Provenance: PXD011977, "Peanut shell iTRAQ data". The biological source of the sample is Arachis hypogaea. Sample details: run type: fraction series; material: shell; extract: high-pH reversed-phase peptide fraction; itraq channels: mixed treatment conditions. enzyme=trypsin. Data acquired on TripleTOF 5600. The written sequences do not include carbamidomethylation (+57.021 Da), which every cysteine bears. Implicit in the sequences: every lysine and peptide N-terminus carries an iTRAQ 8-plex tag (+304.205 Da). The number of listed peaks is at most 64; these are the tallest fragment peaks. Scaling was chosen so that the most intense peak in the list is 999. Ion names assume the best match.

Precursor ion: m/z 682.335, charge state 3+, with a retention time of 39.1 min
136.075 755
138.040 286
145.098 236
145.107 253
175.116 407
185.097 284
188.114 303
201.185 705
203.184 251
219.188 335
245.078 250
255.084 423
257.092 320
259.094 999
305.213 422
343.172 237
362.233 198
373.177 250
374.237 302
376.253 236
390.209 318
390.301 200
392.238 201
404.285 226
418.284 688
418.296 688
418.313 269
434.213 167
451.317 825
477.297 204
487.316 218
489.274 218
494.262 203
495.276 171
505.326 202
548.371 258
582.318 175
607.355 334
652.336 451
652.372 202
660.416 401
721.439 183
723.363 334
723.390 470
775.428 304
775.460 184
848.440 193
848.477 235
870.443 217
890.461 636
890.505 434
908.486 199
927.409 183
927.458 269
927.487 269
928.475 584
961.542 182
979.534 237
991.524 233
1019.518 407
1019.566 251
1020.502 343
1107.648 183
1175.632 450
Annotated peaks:
175.116,y1 +R
390.209,y3 +SQ
489.274,y4 +V
652.336,y5 +Y
723.390,y6 +A
870.443,y7 +F
927.458,y8 +G
418.296,b1 +L
660.416,b3 +LE
775.460,b4 +D
890.461,b5 +D
1019.518,b6 +E
1175.632,b8 +VG
373.177,y3-NH3
390.301,a1
991.524,a6
136.075,imm(Y)
305.213,cleaved tag
Rank 1: LLEDDEVGFAYVSQR
Est. probability: 99%
Molecular formula: C84[13C]7H141N22[15N]O30; Theoretical neutral mass: 2044.0420 Da; Explained intensity: 33%; Backbone bonds with an ion: 12 of 14; Source protein: Anthranilate phosphoribosyltransferase (Ahy_A03g011145, A0A445DPT5); Observed mass: 2043.983 Da; Stretches of unproven order: L2-E3, S13-Q14